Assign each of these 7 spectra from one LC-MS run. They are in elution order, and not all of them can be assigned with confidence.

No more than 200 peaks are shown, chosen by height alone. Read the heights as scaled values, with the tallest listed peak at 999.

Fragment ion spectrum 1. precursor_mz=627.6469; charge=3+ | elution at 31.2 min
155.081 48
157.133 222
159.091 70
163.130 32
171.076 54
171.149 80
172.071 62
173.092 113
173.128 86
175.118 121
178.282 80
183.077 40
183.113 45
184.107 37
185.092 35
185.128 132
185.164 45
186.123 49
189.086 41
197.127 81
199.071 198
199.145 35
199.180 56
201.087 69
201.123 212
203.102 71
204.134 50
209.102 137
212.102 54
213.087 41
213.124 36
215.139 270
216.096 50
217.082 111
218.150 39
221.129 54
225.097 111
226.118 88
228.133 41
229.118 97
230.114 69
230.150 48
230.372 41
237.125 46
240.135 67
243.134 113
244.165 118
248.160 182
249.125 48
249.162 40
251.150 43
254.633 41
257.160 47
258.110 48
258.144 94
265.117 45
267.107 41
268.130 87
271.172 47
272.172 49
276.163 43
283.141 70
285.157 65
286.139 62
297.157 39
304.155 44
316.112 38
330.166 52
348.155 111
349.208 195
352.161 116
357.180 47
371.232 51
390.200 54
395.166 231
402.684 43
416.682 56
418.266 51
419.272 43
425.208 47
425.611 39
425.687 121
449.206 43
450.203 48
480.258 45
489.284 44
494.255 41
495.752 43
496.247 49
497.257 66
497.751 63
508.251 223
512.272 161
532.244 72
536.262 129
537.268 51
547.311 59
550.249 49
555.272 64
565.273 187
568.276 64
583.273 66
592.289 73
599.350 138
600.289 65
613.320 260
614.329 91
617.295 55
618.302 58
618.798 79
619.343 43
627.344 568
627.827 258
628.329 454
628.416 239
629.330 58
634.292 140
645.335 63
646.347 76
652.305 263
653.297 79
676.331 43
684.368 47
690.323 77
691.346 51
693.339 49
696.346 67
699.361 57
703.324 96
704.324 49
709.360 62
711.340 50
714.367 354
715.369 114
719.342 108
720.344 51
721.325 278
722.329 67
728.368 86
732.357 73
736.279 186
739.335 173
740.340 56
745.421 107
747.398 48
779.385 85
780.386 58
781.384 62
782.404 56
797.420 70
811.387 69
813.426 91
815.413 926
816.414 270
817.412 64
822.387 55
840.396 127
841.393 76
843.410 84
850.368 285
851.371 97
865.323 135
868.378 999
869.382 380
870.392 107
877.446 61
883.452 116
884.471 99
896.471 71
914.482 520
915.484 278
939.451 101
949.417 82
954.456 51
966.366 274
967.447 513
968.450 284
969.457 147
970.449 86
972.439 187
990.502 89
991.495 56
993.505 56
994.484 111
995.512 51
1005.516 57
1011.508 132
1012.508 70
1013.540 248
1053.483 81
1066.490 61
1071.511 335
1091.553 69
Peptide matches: not identified

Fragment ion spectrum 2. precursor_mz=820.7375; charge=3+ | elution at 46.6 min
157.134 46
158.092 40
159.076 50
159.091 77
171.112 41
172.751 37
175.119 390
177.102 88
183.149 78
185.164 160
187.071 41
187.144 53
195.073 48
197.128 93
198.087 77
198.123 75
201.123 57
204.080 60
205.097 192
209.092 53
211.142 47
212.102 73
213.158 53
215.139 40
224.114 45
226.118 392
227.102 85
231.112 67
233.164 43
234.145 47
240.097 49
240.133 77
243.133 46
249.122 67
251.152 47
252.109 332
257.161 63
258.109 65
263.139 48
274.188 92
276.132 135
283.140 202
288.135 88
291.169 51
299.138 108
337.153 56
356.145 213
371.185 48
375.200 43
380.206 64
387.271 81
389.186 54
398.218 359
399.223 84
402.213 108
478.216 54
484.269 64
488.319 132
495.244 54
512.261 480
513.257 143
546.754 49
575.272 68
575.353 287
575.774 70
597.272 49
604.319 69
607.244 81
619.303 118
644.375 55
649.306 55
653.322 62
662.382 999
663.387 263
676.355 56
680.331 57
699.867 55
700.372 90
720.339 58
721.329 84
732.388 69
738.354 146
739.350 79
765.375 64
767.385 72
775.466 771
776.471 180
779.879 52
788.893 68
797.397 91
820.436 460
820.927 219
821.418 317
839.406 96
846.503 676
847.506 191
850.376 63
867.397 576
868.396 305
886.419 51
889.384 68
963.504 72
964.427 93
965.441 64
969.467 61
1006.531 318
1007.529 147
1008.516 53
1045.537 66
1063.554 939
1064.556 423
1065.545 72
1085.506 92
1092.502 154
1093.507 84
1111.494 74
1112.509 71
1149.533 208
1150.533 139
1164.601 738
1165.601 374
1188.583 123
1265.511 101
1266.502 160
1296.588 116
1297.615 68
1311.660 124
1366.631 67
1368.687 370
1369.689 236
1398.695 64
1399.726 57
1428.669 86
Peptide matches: no reliable match

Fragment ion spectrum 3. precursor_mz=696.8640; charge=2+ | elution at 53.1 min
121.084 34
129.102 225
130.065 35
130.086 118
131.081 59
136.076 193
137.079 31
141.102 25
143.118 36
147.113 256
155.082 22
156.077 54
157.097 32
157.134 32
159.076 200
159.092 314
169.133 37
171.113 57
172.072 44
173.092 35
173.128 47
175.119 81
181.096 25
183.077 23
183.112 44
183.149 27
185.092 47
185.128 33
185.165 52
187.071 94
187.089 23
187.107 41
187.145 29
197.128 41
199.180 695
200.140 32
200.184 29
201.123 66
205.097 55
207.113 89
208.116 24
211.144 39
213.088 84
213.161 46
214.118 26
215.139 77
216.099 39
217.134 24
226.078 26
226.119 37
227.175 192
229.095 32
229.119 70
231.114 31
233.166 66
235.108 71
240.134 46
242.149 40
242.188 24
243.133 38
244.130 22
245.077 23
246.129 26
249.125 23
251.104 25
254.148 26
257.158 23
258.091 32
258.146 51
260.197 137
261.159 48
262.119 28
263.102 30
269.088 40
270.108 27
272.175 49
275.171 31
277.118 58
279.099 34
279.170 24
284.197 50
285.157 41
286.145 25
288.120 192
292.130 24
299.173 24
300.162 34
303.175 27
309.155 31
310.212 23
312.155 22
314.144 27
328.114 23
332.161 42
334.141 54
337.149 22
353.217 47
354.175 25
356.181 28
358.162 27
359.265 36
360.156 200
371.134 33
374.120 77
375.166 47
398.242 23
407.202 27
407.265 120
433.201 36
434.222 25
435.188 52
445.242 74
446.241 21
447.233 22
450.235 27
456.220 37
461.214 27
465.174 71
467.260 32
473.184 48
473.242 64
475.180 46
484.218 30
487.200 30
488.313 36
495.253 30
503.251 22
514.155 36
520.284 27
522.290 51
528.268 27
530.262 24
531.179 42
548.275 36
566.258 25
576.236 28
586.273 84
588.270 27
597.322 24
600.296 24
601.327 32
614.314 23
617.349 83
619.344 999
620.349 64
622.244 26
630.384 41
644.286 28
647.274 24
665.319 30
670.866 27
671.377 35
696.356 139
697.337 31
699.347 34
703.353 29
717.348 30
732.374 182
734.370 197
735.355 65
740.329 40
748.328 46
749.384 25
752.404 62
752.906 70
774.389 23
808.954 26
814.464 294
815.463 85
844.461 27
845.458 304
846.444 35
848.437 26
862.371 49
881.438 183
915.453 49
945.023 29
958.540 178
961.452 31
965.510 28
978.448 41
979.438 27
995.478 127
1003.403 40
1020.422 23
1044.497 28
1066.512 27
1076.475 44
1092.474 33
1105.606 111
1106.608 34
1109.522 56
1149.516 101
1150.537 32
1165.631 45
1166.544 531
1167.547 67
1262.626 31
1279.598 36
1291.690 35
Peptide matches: unidentified

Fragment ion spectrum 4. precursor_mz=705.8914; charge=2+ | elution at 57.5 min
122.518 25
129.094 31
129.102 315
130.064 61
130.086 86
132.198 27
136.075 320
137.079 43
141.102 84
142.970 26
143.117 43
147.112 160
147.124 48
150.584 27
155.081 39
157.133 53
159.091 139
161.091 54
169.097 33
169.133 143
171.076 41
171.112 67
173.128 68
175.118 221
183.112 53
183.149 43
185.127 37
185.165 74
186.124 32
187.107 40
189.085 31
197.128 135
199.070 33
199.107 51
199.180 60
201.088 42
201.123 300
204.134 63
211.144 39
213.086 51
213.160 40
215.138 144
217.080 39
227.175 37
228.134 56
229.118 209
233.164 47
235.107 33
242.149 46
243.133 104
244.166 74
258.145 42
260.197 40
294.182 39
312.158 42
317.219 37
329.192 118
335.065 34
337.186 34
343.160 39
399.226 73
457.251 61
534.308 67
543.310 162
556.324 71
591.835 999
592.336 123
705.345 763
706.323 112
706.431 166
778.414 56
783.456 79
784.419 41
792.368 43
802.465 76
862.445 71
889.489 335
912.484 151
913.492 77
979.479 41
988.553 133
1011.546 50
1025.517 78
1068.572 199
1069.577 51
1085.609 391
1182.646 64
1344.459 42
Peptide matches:
  DLLGVENLVQPGR picked at isotope +1 (secure, 99%)
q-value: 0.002
Fragment assignments: y(1) 175.118; a(2) 201.123; b(2) 229.118; y(3) 329.192; b(4) 399.226; y(4) 457.251; y(5) 556.324; y(7) 783.456; y(8) 912.484; y(8) 13C 913.492; y(9) 1011.546; y(10) 1068.572; y(10) 13C 1069.577

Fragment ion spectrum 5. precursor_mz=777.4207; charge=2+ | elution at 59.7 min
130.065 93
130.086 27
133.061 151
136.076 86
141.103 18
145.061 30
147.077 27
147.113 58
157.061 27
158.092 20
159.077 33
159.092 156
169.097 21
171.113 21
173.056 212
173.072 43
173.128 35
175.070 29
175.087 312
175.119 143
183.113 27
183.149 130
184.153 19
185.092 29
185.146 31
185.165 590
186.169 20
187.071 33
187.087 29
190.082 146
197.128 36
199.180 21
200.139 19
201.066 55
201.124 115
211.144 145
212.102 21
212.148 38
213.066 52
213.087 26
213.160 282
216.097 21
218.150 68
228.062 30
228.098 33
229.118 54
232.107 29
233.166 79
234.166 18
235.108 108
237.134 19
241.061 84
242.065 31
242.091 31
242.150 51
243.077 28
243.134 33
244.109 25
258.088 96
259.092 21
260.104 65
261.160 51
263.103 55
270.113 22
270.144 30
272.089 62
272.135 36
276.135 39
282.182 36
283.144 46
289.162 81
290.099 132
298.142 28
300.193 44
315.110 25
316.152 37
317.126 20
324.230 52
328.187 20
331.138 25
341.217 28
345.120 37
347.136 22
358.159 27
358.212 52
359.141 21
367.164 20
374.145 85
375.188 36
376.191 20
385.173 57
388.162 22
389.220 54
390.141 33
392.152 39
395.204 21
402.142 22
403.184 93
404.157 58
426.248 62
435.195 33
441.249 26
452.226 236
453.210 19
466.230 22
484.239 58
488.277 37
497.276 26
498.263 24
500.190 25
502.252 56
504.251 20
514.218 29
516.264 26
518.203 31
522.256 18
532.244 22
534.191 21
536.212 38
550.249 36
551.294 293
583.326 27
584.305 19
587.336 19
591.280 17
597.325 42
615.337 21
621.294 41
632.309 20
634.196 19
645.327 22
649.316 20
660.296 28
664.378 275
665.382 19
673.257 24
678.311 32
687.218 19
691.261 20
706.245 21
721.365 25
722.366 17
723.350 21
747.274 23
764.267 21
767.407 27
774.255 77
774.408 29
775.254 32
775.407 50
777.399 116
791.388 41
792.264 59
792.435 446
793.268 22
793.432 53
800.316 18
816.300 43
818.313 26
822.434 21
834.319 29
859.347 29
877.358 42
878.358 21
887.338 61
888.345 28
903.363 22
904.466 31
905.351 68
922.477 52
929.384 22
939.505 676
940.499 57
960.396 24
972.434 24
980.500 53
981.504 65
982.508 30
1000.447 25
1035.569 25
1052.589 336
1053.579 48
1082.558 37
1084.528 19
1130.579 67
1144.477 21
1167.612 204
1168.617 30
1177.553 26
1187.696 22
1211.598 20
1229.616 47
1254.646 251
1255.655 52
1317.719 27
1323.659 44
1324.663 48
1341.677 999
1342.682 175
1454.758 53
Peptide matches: no peptide assigned

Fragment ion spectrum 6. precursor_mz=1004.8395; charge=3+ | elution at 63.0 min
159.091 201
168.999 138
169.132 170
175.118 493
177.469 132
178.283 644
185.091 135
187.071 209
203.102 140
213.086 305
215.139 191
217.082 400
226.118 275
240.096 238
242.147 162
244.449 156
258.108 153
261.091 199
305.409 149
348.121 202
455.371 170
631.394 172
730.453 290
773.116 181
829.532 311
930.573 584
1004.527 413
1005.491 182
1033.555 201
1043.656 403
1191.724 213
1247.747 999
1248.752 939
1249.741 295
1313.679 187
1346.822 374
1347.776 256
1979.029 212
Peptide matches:
  TDMEQQTIEGASTSDAVGFITVVQSLKR picked at isotope +1 (probable, 90%)
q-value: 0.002
Fragment assignments: y(1) 175.118; int. EG 187.071; int. TI 215.139; b(2) 217.082; int. EQ-H2O 240.096; int. EQ 258.108; int. ME 261.091; b(3) 348.121; y(5) 631.394; y(6) 730.453; y(7) 829.532; y(8) 930.573; y(9) 1043.656; y(11) 1247.747; y(11) 13C 1248.752; y(12) 1346.822

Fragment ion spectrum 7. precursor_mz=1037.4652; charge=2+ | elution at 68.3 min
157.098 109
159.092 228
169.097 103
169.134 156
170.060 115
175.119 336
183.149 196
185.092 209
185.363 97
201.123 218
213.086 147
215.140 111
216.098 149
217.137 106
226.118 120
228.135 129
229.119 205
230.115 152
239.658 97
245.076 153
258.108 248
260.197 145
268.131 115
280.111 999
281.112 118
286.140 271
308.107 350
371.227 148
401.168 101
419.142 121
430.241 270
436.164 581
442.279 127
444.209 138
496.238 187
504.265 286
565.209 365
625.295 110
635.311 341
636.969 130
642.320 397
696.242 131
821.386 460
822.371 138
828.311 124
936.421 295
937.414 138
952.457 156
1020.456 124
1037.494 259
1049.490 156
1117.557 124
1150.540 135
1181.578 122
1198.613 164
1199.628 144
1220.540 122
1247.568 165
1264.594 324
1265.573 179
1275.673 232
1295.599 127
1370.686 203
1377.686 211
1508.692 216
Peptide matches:
  C(cam)FQEMINTIDWMDEIK picked at isotope +1 (secure, 99%)
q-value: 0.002
Fragment assignments: imm. W 159.092; int. ID-CO 201.123; int. TI 215.140; int. NT 216.098; int. IN 228.135; int. ID 229.119; int. QE-CO 230.115; int. DE 245.076; int. QE 258.108; y(2) 260.197; a(2) 280.111; a(2) 13C 281.112; b(2) 308.107; y(3)-H2O 371.227; b(3)-NH3 419.142; b(3) 436.164; int. NTID 444.209; y(4) 504.265; b(4) 565.209; y(5) 635.311; b(5) 696.242; y(6) 821.386; y(7) 936.421; y(8) 1049.490; y(9) 1150.540; y(10)-NH3 1247.568; y(10) 1264.594; y(11) 1377.686; y(12) 1508.692

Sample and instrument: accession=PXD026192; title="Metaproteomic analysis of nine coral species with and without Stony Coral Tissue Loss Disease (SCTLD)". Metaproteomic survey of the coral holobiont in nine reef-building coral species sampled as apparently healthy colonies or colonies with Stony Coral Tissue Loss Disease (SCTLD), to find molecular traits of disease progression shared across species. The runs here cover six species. Coral skeleton with tissue was lysed in 5% SDS by brushing and tip sonication, then reduced (DTT), alkylated (CAA) and trypsin-digested on micro S-traps; label-free bottom-up LC-MS/MS on an Orbitrap Fusion Lumos. Sample conditions: organism: Dichocoenia stokesii; material: coral nubbin (tissue with skeleton). Protease for the digest: trypsin. The mass spectrometer used for acquisition was Orbitrap Fusion Lumos.